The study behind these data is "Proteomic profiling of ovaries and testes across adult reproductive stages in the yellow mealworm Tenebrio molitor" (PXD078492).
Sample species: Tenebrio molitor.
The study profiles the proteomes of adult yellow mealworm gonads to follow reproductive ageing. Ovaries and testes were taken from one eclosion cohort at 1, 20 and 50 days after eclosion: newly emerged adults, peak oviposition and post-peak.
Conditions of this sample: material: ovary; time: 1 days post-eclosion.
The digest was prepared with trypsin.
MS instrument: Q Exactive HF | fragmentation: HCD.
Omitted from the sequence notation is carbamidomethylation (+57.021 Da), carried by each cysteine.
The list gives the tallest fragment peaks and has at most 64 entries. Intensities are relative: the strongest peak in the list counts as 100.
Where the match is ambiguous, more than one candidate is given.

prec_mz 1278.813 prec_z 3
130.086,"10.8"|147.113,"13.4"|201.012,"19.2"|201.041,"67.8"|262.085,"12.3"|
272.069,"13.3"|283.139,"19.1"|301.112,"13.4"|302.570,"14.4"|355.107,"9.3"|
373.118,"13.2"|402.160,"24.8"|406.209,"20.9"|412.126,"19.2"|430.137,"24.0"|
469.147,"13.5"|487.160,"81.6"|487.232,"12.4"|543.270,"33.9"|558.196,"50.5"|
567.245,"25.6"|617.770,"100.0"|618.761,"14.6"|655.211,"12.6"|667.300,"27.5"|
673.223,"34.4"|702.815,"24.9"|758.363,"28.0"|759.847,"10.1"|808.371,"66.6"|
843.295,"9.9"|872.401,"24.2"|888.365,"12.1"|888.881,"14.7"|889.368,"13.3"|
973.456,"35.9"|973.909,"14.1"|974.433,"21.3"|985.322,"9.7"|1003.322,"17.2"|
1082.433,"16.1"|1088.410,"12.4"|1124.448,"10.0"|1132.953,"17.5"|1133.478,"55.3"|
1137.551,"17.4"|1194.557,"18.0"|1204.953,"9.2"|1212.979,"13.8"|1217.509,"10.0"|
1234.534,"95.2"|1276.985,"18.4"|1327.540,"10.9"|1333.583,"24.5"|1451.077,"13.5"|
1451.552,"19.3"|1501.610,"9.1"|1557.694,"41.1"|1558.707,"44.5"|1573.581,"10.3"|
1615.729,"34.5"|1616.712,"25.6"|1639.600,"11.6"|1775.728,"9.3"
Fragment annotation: y1 +K (147.113), y3 +CV (406.209), y4 +H (543.270), y6 +SQ (758.363), y7 +N (872.401), y8 +T (973.456), y8^2+ (487.232), y9 +C (1133.478), y9^2+ (567.245), y10 +T (1234.534), y10^2+ (617.770), y11 +V (1333.583), y11^2+ (667.300), y12^2+ +A (702.815), y13^2+ +N (759.847), y14 +P (1615.729), y14^2+ (808.371), y15 +C (1775.728), y17^2+ +GN (973.909), y19^2+ +GC (1082.433), y20^2+ +T (1132.953), y21^2+ +C (1212.979), y24^2+ +TGA (1327.540), y26^2+ +SC (1451.077), y27^2+ +T (1501.610), b2 +(-17.03)-QC (272.069), b3 +T (373.118), b4 +G (430.137), b5 +G (487.160), b6 +A (558.196), b7 +D (673.223), y1-NH3 (130.086), y10-NH3 (1217.509), y20-NH3^2+ (1124.448), b3-H2O (355.107), b4-H2O (412.126), b5-H2O (469.147), b7-H2O (655.211), b10-H2O (1003.322), internal CT (262.085), internal PNA (283.139), internal GGAD (301.112)
Rank 1: (-17.03)-QCTGGADCTSCTGACTGCGNCPNAVTCTNSQHCVK, probability 0.99
Modifications: cyclisation to pyroglutamate on the N-terminus | Formula: C142H228N50O59S8 | Calculated mass: 3833.4143 Da | Cleavages seen: 26 of 34 | Measured neutral mass: 3833.417 Da | Residues whose order the peaks leave open: Q1-C2, S10-C11, T12-A14, G17-C18, G19-N20, S30-Q31, C33-V34